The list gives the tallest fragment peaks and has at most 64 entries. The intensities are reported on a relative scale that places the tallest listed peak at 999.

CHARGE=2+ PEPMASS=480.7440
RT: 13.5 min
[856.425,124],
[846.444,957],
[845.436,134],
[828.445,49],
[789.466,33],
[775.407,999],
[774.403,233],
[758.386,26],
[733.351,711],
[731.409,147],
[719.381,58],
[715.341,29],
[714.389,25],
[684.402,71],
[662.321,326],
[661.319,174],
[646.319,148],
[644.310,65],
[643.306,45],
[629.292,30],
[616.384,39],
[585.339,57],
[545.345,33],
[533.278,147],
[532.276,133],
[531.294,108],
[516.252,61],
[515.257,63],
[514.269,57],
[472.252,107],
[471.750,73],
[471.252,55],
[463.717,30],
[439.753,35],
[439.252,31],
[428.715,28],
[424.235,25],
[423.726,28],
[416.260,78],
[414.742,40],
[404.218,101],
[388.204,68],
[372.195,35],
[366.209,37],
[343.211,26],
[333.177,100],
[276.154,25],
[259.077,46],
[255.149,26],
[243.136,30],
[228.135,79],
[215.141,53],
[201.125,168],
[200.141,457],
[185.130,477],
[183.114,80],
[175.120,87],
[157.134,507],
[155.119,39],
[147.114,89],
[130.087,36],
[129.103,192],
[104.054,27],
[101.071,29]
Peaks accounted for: 846.444: y7 | 733.351: y6 | 200.141: a2 | 646.319: y5 | 531.294: y4 | 175.120: y1 | 228.135: b2 | 416.260: y3 | 514.269: y4-NH3 | 629.292: y5-NH3 | 715.341: y6-H2O | 101.071: Imm-Q | 423.726: y7++
Peptide candidates: {"NLSDDQIR": "98%"}
Precursor mass error: +6.5 ppm | Bond coverage: 6 of 7 | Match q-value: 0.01 | Measured neutral mass: 959.473 Da | Order not fixed by the main ion series: Q6-I7

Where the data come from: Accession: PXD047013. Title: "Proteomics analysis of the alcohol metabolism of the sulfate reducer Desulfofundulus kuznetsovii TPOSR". Sample organism: Desulfofundulus sp. TPOSR. Sample details: strain: TPOSR (DSM 110707); genome: GCF_011393055.1; material: cells; treatment: methanol (20 mM) as electron donor; time: mid-exponential phase. The peptides come from proteins digested with trypsin. Which instrument and fragmentation? Orbitrap Exploris 480 and HCD.